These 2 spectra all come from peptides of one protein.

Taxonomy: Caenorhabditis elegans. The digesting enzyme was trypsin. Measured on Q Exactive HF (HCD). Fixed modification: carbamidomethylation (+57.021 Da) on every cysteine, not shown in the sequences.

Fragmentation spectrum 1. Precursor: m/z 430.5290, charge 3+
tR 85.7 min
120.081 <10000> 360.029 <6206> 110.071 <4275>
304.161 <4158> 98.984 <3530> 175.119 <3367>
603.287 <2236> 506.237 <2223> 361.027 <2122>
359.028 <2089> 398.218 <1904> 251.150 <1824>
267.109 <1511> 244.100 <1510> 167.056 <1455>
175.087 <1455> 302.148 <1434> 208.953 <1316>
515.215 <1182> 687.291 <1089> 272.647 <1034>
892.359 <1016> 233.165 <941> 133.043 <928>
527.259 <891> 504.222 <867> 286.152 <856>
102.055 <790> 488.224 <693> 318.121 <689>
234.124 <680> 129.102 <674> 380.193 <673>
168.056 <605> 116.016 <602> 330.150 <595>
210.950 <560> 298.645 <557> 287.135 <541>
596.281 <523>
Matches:
  FLHECPW[Oxidation]ER - high, 90%
Fragment annotation: 102.055 imm. E, 110.071 imm. H, 120.081 imm. F, 133.043 imm. C(cam), 175.119 y_1, 233.165 a_2, 251.150 internal-LH, 267.109 internal-HE, 286.152 y_2-H2O, 287.135 y_2-NH3, 302.148 y_4++, 304.161 y_2, 380.193 internal-LHE, 398.218 b_3, 488.224 y_3-H2O, 506.237 y_3, 515.215 y_7++, 527.259 b_4, 603.287 y_4, 687.291 b_5, 892.359 y_6

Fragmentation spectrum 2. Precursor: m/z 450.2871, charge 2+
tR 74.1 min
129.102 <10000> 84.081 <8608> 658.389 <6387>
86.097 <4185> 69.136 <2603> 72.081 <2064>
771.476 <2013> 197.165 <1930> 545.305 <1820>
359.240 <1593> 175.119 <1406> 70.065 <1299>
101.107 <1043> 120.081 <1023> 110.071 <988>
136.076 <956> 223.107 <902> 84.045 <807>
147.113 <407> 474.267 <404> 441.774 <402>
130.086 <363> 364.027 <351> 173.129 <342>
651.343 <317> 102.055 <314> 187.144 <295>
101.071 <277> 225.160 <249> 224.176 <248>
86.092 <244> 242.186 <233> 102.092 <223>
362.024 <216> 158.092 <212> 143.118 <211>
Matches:
  KILADALR - very high, 99%
Fragment annotation: 84.081 imm. K-NH3, 86.097 imm. L/I, 101.107 a_1, 158.092 y_1-NH3, 175.119 y_1, 224.176 b_2-H2O, 225.160 b_2-NH3, 242.186 b_2, 359.240 y_3, 441.774 precursor-NH3++, 474.267 y_4, 545.305 y_5, 658.389 y_6, 771.476 y_7

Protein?
Pyruvate carboxylase 1 (pyc-1, O17732).

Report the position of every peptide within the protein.
KILADALR (285-292), FLHECPWER (614-622).

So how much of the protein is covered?
The coverage comes to 17 of 1175 residues, or 1%.